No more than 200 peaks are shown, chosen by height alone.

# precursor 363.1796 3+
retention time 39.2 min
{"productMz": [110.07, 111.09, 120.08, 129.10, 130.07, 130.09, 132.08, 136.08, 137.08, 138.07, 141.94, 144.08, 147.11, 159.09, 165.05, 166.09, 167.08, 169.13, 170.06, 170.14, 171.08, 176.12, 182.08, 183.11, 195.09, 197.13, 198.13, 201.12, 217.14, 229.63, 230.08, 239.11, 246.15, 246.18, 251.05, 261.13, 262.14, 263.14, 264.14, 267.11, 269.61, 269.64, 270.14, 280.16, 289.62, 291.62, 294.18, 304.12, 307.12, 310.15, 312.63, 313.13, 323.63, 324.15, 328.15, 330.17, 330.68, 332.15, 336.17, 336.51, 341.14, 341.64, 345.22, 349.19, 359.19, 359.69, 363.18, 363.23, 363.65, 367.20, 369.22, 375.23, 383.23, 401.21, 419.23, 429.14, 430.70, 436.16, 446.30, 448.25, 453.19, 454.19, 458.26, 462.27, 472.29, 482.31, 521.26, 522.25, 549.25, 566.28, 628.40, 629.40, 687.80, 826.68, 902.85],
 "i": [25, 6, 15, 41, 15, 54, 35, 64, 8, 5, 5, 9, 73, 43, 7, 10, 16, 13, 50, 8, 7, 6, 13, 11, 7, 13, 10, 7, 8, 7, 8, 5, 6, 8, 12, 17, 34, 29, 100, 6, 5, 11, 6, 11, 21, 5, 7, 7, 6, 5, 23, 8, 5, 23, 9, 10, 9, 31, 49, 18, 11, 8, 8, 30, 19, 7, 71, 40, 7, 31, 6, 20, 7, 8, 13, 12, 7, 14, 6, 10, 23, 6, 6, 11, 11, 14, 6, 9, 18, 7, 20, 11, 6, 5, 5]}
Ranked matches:
1. WHELM(+15.99)LDK, confident, 99%
Chemical formula: C49H74N12O14S
Calculated monoisotopic mass: 1086.5168 Da
Precursor error: +0.1 ppm
Matched intensity: 28%
From protein: Acid ceramidase (ASAH1, Q13510)
Protein positions: 62-69
Species: Homo sapiens
Neutral mass: 1086.517 Da
Assigned peaks: y1 at 147.11 | y2 at 262.14 | y3 at 375.23 | y4 at 522.25 | b2 at 324.15 | b3 at 453.19 | b4 at 566.28 | y1-18 at 129.10 | y1-17 at 130.09 | y4-64 at 458.26 | precursor(3+) at 363.18 | imm H at 110.07 | imm W at 159.09 | b3+i at 454.19

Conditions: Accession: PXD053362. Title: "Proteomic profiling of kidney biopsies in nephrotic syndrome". Organism: Homo sapiens. The sample: material: laser-microdissected kidney biopsy tissue (FFPE); clinical group: idiopathic nephrotic syndrome. For digestion, trypsin was used. Fragmentation: HCD; instrument: Orbitrap Exploris 480.